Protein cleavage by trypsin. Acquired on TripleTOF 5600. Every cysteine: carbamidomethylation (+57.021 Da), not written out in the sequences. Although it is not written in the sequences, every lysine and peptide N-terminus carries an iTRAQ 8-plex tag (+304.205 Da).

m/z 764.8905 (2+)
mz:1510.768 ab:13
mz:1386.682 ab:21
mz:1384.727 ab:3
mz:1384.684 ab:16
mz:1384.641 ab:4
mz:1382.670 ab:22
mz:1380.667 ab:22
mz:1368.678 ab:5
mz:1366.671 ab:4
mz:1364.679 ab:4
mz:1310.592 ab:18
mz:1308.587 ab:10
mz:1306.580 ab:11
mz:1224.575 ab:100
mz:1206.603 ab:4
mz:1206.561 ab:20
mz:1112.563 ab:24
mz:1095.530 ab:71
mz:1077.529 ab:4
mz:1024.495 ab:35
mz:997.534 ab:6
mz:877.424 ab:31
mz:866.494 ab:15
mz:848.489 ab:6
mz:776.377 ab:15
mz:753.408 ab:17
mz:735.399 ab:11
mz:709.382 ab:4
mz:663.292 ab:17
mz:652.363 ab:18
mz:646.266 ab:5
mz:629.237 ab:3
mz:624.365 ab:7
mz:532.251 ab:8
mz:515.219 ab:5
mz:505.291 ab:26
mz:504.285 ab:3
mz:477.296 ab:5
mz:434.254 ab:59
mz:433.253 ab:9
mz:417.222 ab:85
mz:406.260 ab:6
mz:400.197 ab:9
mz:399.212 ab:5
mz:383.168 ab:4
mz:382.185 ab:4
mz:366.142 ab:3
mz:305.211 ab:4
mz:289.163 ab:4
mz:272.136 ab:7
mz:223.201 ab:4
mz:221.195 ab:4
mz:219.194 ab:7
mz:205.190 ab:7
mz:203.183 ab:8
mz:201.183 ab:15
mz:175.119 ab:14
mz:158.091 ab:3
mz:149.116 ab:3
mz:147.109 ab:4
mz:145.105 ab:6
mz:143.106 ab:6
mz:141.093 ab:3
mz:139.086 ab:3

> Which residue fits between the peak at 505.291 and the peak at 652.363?
A residue mass of 147.068, that of phenylalanine (F), matches the observed gap of 147.072.

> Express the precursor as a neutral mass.
The value is 1527.766 Da, the product of (m/z − 1.00728) and 2.

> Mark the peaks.
175.119  y1
289.163  y2
417.222  y3
532.251  y4
663.292  y5
776.377  y6
877.424  y7
1024.495  y8
1095.530  y9
434.254  b1
505.291  b2
652.363  b3
753.408  b4
866.494  b5
997.534  b6
1112.563  b7
158.091  y1-NH3
272.136  y2-NH3
399.212  y3-H2O
400.197  y3-NH3
515.219  y4-NH3
646.266  y5-NH3
1077.529  y9-H2O
735.399  b4-H2O
848.489  b5-H2O
406.260  a1
477.296  a2
624.365  a3

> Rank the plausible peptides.
EAFTIMDQNR (90%); else EAFTLMDQNR (5%)
Leucine and isoleucine cannot be told apart here.

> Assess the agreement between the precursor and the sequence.
The deviation from the calculated m/z of 764.8902 is +0.4 ppm.

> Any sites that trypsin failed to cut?
None were missed.